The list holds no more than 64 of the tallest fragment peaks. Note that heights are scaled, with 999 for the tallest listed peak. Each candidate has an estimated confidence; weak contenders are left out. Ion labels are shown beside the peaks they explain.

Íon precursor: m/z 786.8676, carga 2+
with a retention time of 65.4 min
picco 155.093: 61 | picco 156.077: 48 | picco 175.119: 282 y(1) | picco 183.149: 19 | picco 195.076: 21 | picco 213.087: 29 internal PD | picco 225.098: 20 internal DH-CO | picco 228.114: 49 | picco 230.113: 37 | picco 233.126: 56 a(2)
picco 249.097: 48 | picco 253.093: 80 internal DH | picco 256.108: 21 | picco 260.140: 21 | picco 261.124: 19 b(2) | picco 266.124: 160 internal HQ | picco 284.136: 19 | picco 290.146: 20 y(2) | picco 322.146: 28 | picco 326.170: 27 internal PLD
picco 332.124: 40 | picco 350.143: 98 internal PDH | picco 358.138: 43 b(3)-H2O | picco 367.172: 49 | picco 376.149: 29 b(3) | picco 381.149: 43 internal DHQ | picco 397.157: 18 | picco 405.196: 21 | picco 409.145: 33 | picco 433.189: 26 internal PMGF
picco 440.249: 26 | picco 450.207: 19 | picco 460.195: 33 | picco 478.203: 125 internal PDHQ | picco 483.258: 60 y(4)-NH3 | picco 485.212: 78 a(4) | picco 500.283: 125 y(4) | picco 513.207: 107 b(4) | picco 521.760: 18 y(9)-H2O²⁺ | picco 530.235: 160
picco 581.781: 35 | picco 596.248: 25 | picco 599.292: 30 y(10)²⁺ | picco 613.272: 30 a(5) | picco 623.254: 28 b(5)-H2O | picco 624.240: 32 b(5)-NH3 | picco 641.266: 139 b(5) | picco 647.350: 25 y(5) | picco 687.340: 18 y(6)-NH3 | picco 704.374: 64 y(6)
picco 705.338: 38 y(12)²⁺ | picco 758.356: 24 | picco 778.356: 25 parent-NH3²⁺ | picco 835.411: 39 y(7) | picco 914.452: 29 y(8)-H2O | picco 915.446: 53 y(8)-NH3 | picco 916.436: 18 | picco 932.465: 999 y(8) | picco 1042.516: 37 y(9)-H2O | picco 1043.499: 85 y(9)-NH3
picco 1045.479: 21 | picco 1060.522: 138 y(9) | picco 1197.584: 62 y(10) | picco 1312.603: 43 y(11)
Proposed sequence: YPDHQPMGFPLDR, probability 99%
Modified residues: none; Chemical formula: C71H101N19O20S; Theoretical neutral mass: 1571.7191 Da; Precursor error: +1.0 ppm; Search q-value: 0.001; Precursor neutral mass: 1571.721 Da

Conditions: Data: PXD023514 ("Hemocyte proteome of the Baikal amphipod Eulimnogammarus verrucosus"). Sample details: organism: Eulimnogammarus verrucosus; material: hemocytes. Proteins were digested with trypsin. The instrument used was Q Exactive.